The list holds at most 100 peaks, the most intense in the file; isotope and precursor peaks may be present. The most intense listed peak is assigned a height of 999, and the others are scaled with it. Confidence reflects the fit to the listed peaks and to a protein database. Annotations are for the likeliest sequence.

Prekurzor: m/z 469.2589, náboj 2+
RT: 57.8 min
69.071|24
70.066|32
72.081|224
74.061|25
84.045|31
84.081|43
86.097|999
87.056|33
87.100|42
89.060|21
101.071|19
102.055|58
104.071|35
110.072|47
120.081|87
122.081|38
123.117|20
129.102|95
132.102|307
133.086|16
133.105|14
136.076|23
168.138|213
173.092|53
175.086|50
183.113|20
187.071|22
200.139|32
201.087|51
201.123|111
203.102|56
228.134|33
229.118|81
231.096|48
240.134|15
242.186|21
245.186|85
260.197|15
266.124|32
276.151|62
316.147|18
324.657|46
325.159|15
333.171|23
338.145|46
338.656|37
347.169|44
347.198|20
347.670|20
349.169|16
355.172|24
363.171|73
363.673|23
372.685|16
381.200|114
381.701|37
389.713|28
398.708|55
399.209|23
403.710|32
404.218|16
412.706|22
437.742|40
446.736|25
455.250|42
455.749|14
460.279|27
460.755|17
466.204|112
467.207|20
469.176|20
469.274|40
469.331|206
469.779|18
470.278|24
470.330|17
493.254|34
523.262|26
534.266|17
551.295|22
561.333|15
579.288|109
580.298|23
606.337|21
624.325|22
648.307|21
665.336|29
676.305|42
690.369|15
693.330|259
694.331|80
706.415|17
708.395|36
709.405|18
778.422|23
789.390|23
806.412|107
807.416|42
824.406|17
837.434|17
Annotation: 132.102 y1 +I; 245.186 y2 +L; 201.087 b2 +AE; 338.145 b3 +H; 466.204 b4 +Q; 579.288 b5 +I; 693.330 b6 +N; 347.169 b6^2+; 806.412 b7 +L; 403.710 b7^2+; 676.305 b6-NH3; 338.656 b6-NH3^2+; 789.390 b7-NH3; 173.092 a2; 551.295 a5; 665.336 a6; 778.422 a7; 200.139 internal IN-CO; 228.134 internal IN; 266.124 internal HQ; 469.274 internal QINL; 493.254 internal HQIN; 84.045 immonium E-H2O; 86.097 immonium L/I; 87.056 immonium N; 101.071 immonium Q; 102.055 immonium E; 110.072 immonium H; 87.100 immonium L/I isotope; 133.105 y1 isotope; 347.670 b6^2+ isotope; 467.207 b4 isotope; 470.278 internal QINL isotope; 694.331 b6 isotope; 807.416 b7 isotope
Possible sequences:
- AEHQINLI (confidence 0.98)
Molecular formula: C41H68N12O13 | Calculated mass: 936.5029 Da | Precursor mass error: +0.4 ppm | Cleavages seen: 6 of 7 | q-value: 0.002 | Measured neutral mass: 936.503 Da | Order not fixed by the main ion series: A1-E2

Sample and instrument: Sample organism: Homo sapiens. Sample details: strain: HMy2.C1R transfected with HLA-B*40:02; material: B lymphoblastoid cells; extract: HLA class I-bound peptides (W6/32 immunoaffinity, acid elution). The peptides under study were measured in the absence of a protease digestion step. The fragmentation method was HCD, and the measurements were made on Q Exactive.